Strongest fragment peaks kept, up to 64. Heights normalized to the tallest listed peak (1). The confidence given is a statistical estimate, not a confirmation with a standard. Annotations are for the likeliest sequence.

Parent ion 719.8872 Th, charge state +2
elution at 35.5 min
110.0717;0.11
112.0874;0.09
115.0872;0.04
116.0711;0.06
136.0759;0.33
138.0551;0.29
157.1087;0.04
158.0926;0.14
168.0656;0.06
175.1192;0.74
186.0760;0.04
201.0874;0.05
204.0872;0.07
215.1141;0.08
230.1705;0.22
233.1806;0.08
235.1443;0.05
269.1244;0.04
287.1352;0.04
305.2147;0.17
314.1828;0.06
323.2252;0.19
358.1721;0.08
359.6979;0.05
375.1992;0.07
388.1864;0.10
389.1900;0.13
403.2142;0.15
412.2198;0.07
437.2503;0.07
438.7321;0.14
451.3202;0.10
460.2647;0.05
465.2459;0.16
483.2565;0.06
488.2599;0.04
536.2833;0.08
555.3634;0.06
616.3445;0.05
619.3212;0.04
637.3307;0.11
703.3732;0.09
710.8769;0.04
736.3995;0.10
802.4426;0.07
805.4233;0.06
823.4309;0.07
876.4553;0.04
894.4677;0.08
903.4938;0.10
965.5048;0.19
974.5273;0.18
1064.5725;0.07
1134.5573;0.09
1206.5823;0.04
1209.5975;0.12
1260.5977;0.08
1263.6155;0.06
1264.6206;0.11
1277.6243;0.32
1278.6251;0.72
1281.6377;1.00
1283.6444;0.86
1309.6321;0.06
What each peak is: 175.12 y_1, 375.20 y_3, 616.34 y_6, 703.37 y_7, 802.44 y_8, 903.49 y_9, 974.53 y_10, 465.25 b_1, 536.28 b_2, 637.33 b_3, 736.40 b_4, 823.43 b_5, 894.47 b_6, 965.50 b_7, 1064.57 b_8, 157.11 y_1-H2O, 158.09 y_1-NH3, 287.14 y_2-NH3, 358.17 y_3-NH3, 619.32 b_3-H2O, 805.42 b_5-H2O, 876.46 b_6-H2O, 437.25 a_1, 710.88 prec-H2O++, 112.09 immonium R-NH3, 305.21 intact tag
Ranking:
#1 (+304.21)-C(+57.02)ATVSAAVAER - 0.99
Chemical formula: C53[13C]7H104N16[15N]2O20S; Protein: Testis-specific Y-encoded-like protein 1 (TSPYL1, Q9H0U9); Location: 160-170; Organism: Homo sapiens; Observed mass: 1437.760 Da; Order not fixed by the main ion series: A9-E10

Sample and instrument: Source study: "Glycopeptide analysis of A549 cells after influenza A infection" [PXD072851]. Protein cleavage by trypsin. Which fragmentation method? HCD.